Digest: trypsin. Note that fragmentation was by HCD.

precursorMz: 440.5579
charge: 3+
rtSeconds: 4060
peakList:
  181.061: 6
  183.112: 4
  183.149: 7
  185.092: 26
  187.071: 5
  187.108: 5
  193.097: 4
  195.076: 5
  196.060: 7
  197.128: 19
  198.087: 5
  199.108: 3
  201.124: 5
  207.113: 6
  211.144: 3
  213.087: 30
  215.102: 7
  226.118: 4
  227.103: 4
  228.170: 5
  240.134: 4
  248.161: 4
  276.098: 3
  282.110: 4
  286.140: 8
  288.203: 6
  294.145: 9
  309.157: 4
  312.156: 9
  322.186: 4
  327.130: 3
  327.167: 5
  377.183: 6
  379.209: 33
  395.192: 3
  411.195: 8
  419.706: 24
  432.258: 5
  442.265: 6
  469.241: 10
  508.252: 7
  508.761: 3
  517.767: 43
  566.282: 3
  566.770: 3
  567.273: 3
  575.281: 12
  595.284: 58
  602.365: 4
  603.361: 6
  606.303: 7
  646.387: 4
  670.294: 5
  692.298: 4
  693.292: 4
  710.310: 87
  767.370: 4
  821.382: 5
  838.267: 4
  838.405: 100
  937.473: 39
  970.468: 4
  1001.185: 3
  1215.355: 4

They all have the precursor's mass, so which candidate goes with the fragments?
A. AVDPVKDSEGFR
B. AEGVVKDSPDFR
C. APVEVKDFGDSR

A, namely AVDPVKDSEGFR.

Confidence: very strong, 99%
Fragment annotation: y7 at 838.405; y6 at 710.310; y5 at 595.284; y9++ at 517.767; y8 at 937.473; y3 at 379.209; int DP at 213.087; int DP-CO at 185.092; y7++ at 419.706; int PV at 197.128; y10++ at 575.281; y8++ at 469.241; int VDP at 312.156; y7-NH3++ at 411.195; b3 at 286.140; y4 at 508.252; int VD at 215.102; int VK at 228.170; y7-NH3 at 821.382; int EG at 187.071; int VD-CO at 187.108; y2 at 322.186; y6-H2O at 692.298; y10-NH3++ isotope at 567.273; y10-NH3++ at 566.770; y9-H2O++ at 508.761